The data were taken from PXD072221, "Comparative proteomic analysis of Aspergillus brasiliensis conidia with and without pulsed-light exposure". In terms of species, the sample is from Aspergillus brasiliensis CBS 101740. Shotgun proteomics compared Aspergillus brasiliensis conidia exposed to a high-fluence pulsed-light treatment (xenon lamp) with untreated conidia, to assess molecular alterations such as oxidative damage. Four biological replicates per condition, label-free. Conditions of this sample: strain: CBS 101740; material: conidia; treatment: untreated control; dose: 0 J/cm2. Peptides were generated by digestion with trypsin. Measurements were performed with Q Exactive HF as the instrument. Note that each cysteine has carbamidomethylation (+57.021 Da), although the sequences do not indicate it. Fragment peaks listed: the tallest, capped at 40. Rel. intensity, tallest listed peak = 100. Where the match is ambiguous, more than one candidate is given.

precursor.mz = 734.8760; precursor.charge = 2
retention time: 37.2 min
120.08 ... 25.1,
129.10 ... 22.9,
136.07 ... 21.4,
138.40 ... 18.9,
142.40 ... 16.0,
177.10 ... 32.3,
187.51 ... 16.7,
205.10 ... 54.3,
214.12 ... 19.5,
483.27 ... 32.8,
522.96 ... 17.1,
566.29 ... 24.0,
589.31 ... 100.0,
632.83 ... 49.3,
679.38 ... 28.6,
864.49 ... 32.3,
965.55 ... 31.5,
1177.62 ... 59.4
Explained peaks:
589.31  y10(2+)
1177.62  y10
205.10  b2
632.83  y11(2+)
483.27  y8(2+)
177.10  a2
864.49  y7
965.55  y8
679.38  y5
120.08  Imm-F
566.29  y4
136.07  Imm-Y
Sequences that fit:
1. GFSPDTGKIEVYR [0.99]
Modified residues: none
Chemical formula: C66H101N17O21
Calculated mass: 1467.7358 Da
Mass error: +1.1 ppm
Cleavages seen: 6 of 12
Protein match: Pyruvate carboxylase (ASPBRDRAFT_127560, A0A1L9UI34)
Location: 392-404
Observed mass: 1467.737 Da